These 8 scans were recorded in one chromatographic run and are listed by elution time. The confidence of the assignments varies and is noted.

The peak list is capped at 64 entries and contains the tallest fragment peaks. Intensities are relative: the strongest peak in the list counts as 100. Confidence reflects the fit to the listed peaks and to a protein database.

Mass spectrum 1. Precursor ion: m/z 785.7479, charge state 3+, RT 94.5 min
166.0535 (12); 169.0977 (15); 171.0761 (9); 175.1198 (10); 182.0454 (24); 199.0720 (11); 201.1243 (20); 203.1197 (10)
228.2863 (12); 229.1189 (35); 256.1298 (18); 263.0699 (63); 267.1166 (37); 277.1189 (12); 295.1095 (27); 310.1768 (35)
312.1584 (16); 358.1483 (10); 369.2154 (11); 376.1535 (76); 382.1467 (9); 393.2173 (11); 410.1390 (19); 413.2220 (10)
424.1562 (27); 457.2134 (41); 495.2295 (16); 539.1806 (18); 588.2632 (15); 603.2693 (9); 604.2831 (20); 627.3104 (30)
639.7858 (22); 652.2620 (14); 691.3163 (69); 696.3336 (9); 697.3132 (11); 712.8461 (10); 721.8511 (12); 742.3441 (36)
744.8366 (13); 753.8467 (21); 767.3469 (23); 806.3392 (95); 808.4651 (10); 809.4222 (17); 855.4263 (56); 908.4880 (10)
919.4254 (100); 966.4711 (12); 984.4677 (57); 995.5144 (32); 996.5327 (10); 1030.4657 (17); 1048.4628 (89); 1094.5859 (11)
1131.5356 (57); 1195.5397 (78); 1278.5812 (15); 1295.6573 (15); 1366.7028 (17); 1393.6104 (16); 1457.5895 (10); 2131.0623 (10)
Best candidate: PASLVASVTYANSVSVLDDKYR [0.90]
Formula: C104H167N27O35 | Monoisotopic mass: 2354.2118 Da | Bonds covered: 11 of 21 | Precursor neutral mass: 2354.222 Da | Stretches of unproven order: P1-A2, V5-Y10, N12-S13, D18-Y21
Matched peaks:
- b(2)+, 169.0977
- y(1)+, 175.1198
- b(3)+, 256.1298
- b(4)+, 369.2154
- y(5)+, 696.3336
- b(9)-H2O+, 808.4651
- y(6)+, 809.4222
- y(7)+, 908.4880
- y(8)+, 995.5144
- y(9)+, 1094.5859
- y(11)+, 1295.6573
- y(12)+, 1366.7028

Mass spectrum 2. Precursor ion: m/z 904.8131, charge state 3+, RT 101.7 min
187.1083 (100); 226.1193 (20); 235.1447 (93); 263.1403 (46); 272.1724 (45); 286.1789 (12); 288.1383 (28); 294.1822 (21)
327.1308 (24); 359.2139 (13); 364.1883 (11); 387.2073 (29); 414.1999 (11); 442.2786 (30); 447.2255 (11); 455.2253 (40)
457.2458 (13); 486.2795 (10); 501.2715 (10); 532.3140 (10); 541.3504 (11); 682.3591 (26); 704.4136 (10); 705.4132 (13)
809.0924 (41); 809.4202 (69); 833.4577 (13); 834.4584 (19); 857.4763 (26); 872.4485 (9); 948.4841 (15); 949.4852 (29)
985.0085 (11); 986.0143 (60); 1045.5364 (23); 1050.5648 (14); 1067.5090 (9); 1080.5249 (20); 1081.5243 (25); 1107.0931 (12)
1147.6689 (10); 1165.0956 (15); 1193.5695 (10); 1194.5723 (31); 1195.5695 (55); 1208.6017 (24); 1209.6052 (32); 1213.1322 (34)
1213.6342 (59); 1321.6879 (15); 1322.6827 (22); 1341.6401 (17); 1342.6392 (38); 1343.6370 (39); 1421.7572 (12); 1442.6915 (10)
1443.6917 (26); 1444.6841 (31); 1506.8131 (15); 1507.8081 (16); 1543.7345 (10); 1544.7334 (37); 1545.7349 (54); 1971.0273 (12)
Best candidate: SVVPDNKPFGYPFDRPVLPQYFK via the M+2 peak [0.85]
Formula: C131H188N30O33 | Monoisotopic mass: 2709.3955 Da | Bonds covered: 9 of 22 | Precursor neutral mass: 2711.417 Da (M+2 peak) | Stretches of unproven order: S1-V2, P4-D5, N6-K7, P8-Y11, P12-D14, R15-L18, P19-Q20, F22-K23
Matched peaks:
- b(2)+, 187.1083
- b(3)+, 286.1789
- y(2)+, 294.1822
- internal PDN, 327.1308
- internal PDNK, 455.2253
- y(3)+, 457.2458
- y(5)+, 682.3591
- y(20)+++, 809.0924
- y(20)+++ M+1, 809.4202
- b(17)-H2O++, 949.4852
- y(16)++, 986.0143
- y(18)++, 1107.0931
- y(9)+, 1147.6689
- y(20)++, 1213.1322
- y(20)++ M+1, 1213.6342
- y(12)+, 1506.8131
- y(12)+ M+1, 1507.8081
- b(14)-H2O+, 1545.7349
- y(16)+, 1971.0273

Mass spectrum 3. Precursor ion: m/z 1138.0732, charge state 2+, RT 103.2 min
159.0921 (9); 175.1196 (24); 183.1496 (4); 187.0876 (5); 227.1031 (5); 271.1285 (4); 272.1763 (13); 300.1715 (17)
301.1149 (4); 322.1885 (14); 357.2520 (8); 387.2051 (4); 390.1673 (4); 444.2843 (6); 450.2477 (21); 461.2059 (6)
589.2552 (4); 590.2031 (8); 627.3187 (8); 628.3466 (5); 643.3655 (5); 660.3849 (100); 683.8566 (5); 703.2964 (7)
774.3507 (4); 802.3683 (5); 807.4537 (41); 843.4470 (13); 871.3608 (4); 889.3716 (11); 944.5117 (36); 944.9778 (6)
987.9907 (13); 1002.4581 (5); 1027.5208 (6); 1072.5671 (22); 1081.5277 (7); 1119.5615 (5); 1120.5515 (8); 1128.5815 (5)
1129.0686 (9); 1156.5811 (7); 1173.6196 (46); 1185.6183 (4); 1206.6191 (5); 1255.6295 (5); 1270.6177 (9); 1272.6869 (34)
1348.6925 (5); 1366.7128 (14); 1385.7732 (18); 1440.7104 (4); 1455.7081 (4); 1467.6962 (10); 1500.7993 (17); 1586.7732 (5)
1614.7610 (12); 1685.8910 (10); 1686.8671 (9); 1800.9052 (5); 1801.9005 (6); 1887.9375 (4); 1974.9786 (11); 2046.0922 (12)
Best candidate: LWSSDGQDIVTQHFPIQFR via the M+1 peak [0.99]
Formula: C104H152N28O30 | Monoisotopic mass: 2273.1229 Da | Bonds covered: 15 of 18 | Precursor neutral mass: 2274.132 Da (M+1 peak) | Stretches of unproven order: L1-W2, G6-Q7, P15-I16
Matched peaks:
- W immonium, 159.0921
- y(1)+, 175.1196
- a(2)+, 272.1763
- b(2)+, 300.1715
- internal DGQ, 301.1149
- y(2)+, 322.1885
- b(3)+, 387.2051
- y(3)+, 450.2477
- y(5)-NH3+, 643.3655
- y(5)+, 660.3849
- b(7)+, 774.3507
- y(6)+, 807.4537
- y(14)++, 843.4470
- b(8)-H2O+, 871.3608
- b(8)+, 889.3716
- y(7)+, 944.5117
- y(17)++, 987.9907
- b(9)+, 1002.4581
- y(8)+, 1072.5671
- precursor-NH3++, 1129.0686
- y(9)-NH3+, 1156.5811
- y(9)+, 1173.6196
- y(10)+, 1272.6869
- y(11)+, 1385.7732
- b(13)+, 1467.6962
- y(12)+, 1500.7993
- a(14)+, 1586.7732
- b(14)+, 1614.7610
- y(14)+, 1685.8910
- y(15)+, 1800.9052
- y(15)+ M+1, 1801.9005
- y(16)+, 1887.9375
- y(17)+, 1974.9786

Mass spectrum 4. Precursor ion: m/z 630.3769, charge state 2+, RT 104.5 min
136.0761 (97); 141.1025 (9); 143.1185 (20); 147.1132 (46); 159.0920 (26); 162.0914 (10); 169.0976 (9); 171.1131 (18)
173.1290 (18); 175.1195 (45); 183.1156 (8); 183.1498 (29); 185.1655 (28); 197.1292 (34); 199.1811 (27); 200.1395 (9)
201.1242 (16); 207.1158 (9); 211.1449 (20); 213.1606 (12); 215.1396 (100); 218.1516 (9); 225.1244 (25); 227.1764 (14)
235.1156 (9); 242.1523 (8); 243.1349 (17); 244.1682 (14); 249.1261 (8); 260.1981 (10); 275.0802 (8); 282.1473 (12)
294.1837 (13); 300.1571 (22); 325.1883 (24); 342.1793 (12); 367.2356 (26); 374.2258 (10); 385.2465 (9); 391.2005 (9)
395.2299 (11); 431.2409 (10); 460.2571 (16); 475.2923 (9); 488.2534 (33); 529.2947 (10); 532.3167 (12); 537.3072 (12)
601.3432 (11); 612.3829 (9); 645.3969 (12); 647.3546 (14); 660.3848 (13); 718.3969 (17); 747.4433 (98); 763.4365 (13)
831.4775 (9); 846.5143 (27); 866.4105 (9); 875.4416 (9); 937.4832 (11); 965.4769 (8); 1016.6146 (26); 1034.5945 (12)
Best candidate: EIGLVPLNYIK via the M+1 peak [0.99]
Formula: C60H99N13O16 | Monoisotopic mass: 1257.7333 Da | Bonds covered: 7 of 10 | Precursor neutral mass: 1258.739 Da (M+1 peak) | Stretches of unproven order: E1-I2, P6-L7, N8-Y9
Matched peaks:
- Y immonium, 136.0761
- internal IG-CO, 143.1185
- y(1)+, 147.1132
- internal IG, 171.1131
- internal PL-CO, 183.1498
- internal LV-CO, 185.1655
- internal VP, 197.1292
- internal PL, 211.1449
- internal LV, 213.1606
- a(2)+, 215.1396
- b(2)-H2O+, 225.1244
- b(2)+, 243.1349
- y(2)+, 260.1981
- b(3)-H2O+, 282.1473
- b(3)+, 300.1571
- internal PLN, 325.1883
- internal GLVP, 367.2356
- y(6)++, 374.2258
- internal LNY, 391.2005
- b(4)-H2O+, 395.2299
- internal PLNY, 488.2534
- y(4)+, 537.3072
- y(6)+, 747.4433
- y(7)+, 846.5143
- y(9)+, 1016.6146

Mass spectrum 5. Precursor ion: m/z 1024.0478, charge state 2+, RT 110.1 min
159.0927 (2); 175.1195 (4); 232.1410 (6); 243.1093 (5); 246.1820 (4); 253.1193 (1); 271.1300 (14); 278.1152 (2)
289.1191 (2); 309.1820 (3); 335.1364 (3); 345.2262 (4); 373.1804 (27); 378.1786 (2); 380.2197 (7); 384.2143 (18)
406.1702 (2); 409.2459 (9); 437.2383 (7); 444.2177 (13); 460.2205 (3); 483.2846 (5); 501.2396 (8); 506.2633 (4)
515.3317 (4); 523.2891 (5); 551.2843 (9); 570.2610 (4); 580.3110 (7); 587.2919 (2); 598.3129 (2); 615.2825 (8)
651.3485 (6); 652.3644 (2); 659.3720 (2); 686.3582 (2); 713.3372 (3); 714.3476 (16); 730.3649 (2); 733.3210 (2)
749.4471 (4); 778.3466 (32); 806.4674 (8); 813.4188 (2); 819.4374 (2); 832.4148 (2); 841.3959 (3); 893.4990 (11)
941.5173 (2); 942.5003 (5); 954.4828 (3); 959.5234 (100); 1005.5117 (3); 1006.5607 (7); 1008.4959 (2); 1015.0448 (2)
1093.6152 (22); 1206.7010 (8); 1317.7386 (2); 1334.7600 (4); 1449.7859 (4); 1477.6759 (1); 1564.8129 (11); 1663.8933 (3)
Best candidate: [Acetyl]-IDLVDDQISLSGPHGIIGR [0.85]
Formula: C89H147N25O30 | Monoisotopic mass: 2046.0746 Da | Bonds covered: 14 of 18 | Precursor neutral mass: 2046.081 Da | Stretches of unproven order: I1-D2, S9-L10, P13-H14, G15-I16
Matched peaks:
- y(1)+, 175.1195
- y(2)+, 232.1410
- b(2)-H2O+, 253.1193
- b(2)+, 271.1300
- y(3)+, 345.2262
- b(3)+, 384.2143
- b(4)+, 483.2846
- y(5)+, 515.3317
- b(5)+, 598.3129
- y(13)-NH3++, 659.3720
- b(6)+, 713.3372
- y(7)+, 749.4471
- y(8)+, 806.4674
- b(7)+, 841.3959
- y(9)+, 893.4990
- b(8)+, 954.4828
- precursor-H2O++, 1015.0448
- y(11)+, 1093.6152
- y(12)+, 1206.7010
- y(13)-NH3+, 1317.7386
- y(13)+, 1334.7600
- y(14)+, 1449.7859
- y(15)+, 1564.8129
- y(16)+, 1663.8933

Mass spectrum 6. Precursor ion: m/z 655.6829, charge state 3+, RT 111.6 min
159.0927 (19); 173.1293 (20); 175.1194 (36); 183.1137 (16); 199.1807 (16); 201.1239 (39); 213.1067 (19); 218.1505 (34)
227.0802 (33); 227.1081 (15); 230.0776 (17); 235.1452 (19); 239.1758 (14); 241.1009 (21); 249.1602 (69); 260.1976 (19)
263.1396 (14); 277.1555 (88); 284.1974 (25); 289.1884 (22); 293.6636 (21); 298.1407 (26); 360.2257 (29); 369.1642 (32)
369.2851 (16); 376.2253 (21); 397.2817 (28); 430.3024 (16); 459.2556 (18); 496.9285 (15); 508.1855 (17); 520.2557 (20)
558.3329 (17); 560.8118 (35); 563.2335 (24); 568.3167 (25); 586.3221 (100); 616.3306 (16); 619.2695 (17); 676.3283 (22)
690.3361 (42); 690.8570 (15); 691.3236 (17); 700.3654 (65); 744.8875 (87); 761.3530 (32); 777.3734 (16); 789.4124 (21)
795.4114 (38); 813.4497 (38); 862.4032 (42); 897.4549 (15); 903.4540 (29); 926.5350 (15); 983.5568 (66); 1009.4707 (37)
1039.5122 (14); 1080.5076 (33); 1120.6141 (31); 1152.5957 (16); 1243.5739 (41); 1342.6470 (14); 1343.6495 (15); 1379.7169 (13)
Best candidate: IYVTKMQ[Deamidated]DGLINPEAAAK via the M+2 peak [0.65]; alternatively IYVTKMQDGLINPEAAAK via the M+3 peak [0.25]
Precursor neutral mass: 1964.027 Da (M+2 peak)
Matched peaks (best match):
- y(2)-NH3+, 201.1239
- y(2)+, 218.1505
- a(2)+, 249.1602
- b(2)+, 277.1555
- internal GLI, 284.1974
- y(3)+, 289.1884
- y(6)++, 293.6636
- internal PEA, 298.1407
- y(4)+, 360.2257
- b(3)+, 376.2253
- y(6)-H2O+, 568.3167
- y(6)+, 586.3221
- y(7)+, 700.3654
- y(8)+, 813.4497
- y(9)+, 926.5350
- y(10)+, 983.5568

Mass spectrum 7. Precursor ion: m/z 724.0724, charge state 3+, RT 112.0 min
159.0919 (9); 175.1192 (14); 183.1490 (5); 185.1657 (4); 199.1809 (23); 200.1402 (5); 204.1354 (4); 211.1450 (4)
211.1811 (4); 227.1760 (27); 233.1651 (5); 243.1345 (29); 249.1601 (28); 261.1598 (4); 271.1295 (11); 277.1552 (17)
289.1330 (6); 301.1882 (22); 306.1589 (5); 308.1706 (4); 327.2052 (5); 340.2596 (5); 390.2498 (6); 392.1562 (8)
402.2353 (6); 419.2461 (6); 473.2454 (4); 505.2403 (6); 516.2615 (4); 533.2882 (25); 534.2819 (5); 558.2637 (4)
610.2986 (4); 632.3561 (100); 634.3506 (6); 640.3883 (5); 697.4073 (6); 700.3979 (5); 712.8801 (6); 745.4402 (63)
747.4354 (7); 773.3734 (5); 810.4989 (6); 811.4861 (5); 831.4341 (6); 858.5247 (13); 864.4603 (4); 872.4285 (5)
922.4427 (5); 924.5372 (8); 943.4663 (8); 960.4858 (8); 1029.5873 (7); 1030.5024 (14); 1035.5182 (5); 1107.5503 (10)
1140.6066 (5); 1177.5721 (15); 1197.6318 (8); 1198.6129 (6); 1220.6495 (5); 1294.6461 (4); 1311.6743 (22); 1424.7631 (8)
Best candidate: LYILHGLNTDGNLIVNLMR via the M+1 peak [0.99]
Formula: C97H161N27O27S | Monoisotopic mass: 2168.1776 Da | Bonds covered: 14 of 18 | Precursor neutral mass: 2169.195 Da (M+1 peak) | Stretches of unproven order: L1-Y2, I3-H5, T9-D10
Matched peaks:
- y(1)+, 175.1192
- internal IL-CO, 199.1809
- internal IL, 227.1760
- a(2)+, 249.1601
- b(2)+, 277.1552
- y(2)-NH3+, 289.1330
- y(2)+, 306.1589
- y(5)-NH3++, 308.1706
- internal IVN, 327.2052
- y(3)+, 419.2461
- y(4)-NH3+, 516.2615
- y(4)+, 533.2882
- y(5)+, 632.3561
- b(5)+, 640.3883
- b(6)+, 697.4073
- b(13)++, 712.8801
- y(6)+, 745.4402
- b(7)+, 810.4989
- y(7)+, 858.5247
- b(8)+, 924.5372
- y(9)+, 1029.5873
- b(10)+, 1140.6066
- b(11)+, 1197.6318
- b(12)-NH3+, 1294.6461
- b(12)+, 1311.6743
- b(13)+, 1424.7631

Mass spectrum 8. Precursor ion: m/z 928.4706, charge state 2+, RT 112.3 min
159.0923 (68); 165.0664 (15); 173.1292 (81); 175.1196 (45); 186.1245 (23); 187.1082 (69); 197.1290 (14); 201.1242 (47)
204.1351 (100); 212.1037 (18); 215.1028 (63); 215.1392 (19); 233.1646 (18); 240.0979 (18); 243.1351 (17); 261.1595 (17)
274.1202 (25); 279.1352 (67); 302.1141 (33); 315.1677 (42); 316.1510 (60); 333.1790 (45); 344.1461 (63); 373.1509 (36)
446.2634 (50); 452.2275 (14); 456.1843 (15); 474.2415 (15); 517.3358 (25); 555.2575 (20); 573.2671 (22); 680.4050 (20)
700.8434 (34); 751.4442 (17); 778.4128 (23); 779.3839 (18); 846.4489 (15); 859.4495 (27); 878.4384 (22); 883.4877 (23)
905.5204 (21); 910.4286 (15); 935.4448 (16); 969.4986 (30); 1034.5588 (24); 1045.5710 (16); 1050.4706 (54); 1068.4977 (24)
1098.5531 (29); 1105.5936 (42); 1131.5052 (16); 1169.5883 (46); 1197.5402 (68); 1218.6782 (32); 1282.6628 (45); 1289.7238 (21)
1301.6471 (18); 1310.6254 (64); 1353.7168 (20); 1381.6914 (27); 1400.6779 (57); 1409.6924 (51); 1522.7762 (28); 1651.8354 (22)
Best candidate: TVDWALAEAM[Oxidation]AYGSLLK via the M+1 peak [0.99]
Formula: C84H131N19O26S | Monoisotopic mass: 1853.9233 Da | Bonds covered: 10 of 16 | Precursor neutral mass: 1854.927 Da (M+1 peak) | Stretches of unproven order: T1-V2, A9-M10, G13-K17
Matched peaks:
- W immonium, 159.0923
- a(2)+, 173.1292
- b(2)+, 201.1242
- b(3)+, 316.1510
- internal DWA, 373.1509
- y(5)+, 517.3358
- b(5)-H2O+, 555.2575
- b(5)+, 573.2671
- y(6)+, 680.4050
- y(7)+, 751.4442
- y(9)+, 969.4986
- y(10)-CH4SO+, 1034.5588
- y(10)+, 1098.5531
- y(11)-CH4SO+, 1105.5936
- y(11)+, 1169.5883
- y(12)-CH4SO+, 1218.6782
- y(12)+, 1282.6628
- y(13)+, 1353.7168
- y(14)-NH3+, 1522.7762

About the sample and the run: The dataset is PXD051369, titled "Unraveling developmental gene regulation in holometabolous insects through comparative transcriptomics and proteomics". The sample under study is from Bombyx mori. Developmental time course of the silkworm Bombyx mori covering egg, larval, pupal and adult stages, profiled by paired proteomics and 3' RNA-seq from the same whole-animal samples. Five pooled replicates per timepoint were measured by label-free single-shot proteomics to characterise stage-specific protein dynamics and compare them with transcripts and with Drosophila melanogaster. Recorded for this sample: material: whole animal; time: pupa, day 3 post-pupation; stage: pupa. The proteins had been digested by trypsin. Instrument = Orbitrap Exploris 480; fragmentation = HCD.